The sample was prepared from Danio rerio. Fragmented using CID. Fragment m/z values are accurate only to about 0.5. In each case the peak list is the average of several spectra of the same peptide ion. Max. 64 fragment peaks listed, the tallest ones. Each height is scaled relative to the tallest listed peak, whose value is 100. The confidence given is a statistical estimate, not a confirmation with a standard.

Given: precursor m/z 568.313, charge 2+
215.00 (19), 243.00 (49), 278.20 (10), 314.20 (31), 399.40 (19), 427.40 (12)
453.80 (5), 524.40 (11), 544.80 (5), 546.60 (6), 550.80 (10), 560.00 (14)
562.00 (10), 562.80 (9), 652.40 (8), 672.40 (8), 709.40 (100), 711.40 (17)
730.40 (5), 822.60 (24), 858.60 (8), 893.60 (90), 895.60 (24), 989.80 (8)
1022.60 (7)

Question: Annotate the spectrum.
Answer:
y2 +MK 278.20
y4 +FV 524.40
y5 +Q 652.40
y6 +G 709.40
y7 +L 822.60
y8 +A 893.60
y9 +E 1022.60
b3 +IEA 314.20
b4 +L 427.40
b8 858.60
a4 399.40

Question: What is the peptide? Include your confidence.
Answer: IEALGQFVMK
ID confidence: 0.99

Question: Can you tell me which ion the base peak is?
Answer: m/z 709.40 = y6; the last 6 residues (GQFVMK), charge 1+.

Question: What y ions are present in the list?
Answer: y2, y4, y5, y6, y7, y8 and y9.

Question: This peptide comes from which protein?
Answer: Guanine nucleotide-binding protein subunit beta-5a (gnb5a, A1L271), residues 47 to 56.